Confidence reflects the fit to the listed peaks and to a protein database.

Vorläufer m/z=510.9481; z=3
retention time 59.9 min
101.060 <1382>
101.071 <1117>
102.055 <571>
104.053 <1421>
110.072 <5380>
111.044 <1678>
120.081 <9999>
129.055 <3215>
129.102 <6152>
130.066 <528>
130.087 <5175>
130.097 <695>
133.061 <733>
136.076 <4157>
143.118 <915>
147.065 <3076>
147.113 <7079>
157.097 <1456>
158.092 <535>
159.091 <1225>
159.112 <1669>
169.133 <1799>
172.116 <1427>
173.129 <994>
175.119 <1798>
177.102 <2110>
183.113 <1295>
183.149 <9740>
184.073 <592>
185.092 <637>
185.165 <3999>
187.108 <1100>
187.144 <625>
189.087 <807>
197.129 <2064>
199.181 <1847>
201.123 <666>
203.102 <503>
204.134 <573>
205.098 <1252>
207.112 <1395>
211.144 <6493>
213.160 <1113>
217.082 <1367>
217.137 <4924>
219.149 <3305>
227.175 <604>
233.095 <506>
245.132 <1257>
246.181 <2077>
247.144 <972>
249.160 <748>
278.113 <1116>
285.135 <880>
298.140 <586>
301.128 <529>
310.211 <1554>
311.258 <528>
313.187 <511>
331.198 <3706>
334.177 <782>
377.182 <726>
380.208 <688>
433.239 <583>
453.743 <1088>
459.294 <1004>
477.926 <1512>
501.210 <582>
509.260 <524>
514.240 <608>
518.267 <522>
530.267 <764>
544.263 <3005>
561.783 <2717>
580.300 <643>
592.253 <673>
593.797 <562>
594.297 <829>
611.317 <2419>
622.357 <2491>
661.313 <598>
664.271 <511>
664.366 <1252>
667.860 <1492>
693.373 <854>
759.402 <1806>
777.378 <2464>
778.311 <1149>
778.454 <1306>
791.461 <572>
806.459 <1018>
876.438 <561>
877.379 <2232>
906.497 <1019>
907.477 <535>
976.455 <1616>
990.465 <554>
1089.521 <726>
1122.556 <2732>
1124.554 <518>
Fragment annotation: 147.113 is y1, 246.181 is y2, 173.129 is y3(2+), 459.294 is y4, 622.357 is y5, 380.208 is y6(2+), 453.743 is y7(2+), 518.267 is y8(2+), 1122.556 is y9, 561.783 is y9(2+), 611.317 is y10(2+), 667.860 is y11(2+), 477.926 is y12(3+), 197.129 is b2, 310.211 is b3, 593.797 is b10(2+), 129.102 is y1-H2O, 130.087 is y1-NH3, 509.260 is y8-H2O(2+), 169.133 is a2, 313.187 is internal NVV, 377.182 is internal YNV, 501.210 is internal SEFH, 514.240 is internal HYNV, 102.055 is imm. E, 110.072 is imm. H, 120.081 is imm. F, 136.076 is imm. Y
Suggested sequence: VPLVSEFHYNVVK
Conf.: almost certain, 99%
Other candidates: none close
Theoretical neutral mass: 1529.8242 Da
Mass error: -1.1 ppm
Explained intensity: 39%
Backbone bonds with an ion: 12 of 12
Protein match: Ribonucleoside-diphosphate reductase large subunit (RnrL, P48591)
Position in protein: 124-136
Neutral mass: 1529.822 Da
Order not fixed by the main ion series: none

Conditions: Sampled organism(s): Drosophila melanogaster. Cleavage enzyme: trypsin. The measurements used Q Exactive as the mass spectrometer and HCD for fragmentation.